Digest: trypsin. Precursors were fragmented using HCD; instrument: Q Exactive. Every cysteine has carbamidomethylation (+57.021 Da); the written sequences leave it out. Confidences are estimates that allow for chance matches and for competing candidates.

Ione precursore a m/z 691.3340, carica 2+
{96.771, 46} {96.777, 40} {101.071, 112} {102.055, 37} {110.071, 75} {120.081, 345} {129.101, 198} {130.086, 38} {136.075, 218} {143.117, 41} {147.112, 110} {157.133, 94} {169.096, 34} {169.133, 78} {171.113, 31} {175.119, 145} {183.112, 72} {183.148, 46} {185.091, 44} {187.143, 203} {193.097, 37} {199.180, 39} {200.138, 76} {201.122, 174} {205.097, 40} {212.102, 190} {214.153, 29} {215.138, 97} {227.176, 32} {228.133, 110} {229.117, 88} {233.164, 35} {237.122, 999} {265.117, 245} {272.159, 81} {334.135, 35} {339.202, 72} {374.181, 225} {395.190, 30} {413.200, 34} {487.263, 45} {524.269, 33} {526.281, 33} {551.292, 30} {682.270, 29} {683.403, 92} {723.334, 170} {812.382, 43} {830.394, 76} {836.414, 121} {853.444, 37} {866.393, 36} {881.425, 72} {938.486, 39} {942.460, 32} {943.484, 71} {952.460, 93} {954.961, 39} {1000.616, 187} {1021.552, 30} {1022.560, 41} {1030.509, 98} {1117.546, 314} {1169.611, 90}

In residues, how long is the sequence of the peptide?
Residues: 12.

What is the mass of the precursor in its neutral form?
1380.653 Da = 2 × (m/z − 1.00728).

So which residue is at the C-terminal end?
Phenylalanine (F)

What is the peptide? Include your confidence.
  TYSSLEDVIHAF | 0.99

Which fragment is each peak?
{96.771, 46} [unknown] {96.777, 40} [unknown] {101.071, 112} [unknown] {102.055, 37} [immonium E] {110.071, 75} [immonium H] {120.081, 345} [immonium F] {129.101, 198} [unknown] {130.086, 38} [unknown] {136.075, 218} [immonium Y] {143.117, 41} [unknown] {147.112, 110} [unknown] {157.133, 94} [unknown] {169.096, 34} [unknown] {169.133, 78} [unknown] {171.113, 31} [unknown] {175.119, 145} [unknown] {183.112, 72} [int(SL-H2O)] {183.148, 46} [unknown] {185.091, 44} [unknown] {187.143, 203} [unknown] {193.097, 37} [unknown] {199.180, 39} [unknown] {200.138, 76} [unknown] {201.122, 174} [int(SL)] {205.097, 40} [unknown] {212.102, 190} [unknown] {214.153, 29} [unknown] {215.138, 97} [unknown] {227.176, 32} [unknown] {228.133, 110} [unknown] {229.117, 88} [unknown] {233.164, 35} [unknown] {237.122, 999} [y2] {265.117, 245} [b2] {272.159, 81} [unknown] {334.135, 35} [b3-H2O] {339.202, 72} [unknown] {374.181, 225} [y3] {395.190, 30} [unknown] {413.200, 34} [unknown] {487.263, 45} [y4] {524.269, 33} [unknown] {526.281, 33} [unknown] {551.292, 30} [unknown] {682.270, 29} [unknown] {683.403, 92} [unknown] {723.334, 170} [unknown] {812.382, 43} [y7-H2O] {830.394, 76} [y7] {836.414, 121} [unknown] {853.444, 37} [unknown] {866.393, 36} [unknown] {881.425, 72} [unknown] {938.486, 39} [unknown] {942.460, 32} [unknown] {943.484, 71} [y8] {952.460, 93} [unknown] {954.961, 39} [unknown] {1000.616, 187} [unknown] {1021.552, 30} [unknown] {1022.560, 41} [unknown] {1030.509, 98} [y9] {1117.546, 314} [y10] {1169.611, 90} [unknown]

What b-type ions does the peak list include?
b2.

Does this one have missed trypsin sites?
There are none.